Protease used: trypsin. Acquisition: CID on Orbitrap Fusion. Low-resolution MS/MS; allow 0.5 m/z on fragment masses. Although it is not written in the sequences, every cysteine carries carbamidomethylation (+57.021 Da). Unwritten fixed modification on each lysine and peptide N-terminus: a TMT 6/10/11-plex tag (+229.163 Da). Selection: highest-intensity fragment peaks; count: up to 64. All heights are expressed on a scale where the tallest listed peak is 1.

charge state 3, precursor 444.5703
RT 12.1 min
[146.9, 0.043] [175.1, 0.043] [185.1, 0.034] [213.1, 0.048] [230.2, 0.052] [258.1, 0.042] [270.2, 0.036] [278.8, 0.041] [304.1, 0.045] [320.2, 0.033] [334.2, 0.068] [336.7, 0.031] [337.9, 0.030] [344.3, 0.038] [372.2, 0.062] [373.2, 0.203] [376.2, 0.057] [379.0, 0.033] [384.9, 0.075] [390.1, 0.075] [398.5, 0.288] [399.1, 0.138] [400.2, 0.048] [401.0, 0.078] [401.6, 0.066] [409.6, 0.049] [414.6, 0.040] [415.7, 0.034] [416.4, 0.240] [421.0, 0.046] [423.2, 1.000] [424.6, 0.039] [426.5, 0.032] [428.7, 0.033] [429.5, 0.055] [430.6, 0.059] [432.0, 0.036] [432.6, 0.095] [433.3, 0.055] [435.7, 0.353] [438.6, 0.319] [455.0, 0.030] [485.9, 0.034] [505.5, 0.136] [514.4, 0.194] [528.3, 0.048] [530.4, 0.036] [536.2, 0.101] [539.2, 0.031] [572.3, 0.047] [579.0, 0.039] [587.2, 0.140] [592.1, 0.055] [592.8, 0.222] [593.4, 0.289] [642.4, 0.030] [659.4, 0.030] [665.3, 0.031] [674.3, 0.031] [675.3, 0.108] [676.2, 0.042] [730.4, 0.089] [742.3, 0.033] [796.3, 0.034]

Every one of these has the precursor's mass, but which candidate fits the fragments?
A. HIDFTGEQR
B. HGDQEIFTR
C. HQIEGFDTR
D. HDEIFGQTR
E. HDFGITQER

HGDQEIFTR, candidate B.

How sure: 0.98
Peak assignments:
ion	m/z
y1+	175.1
y3+	423.2
y4+	536.2
y5+	665.3
b3+	539.2
b5+	796.3
b5++	398.5
parent-H2O+++	438.6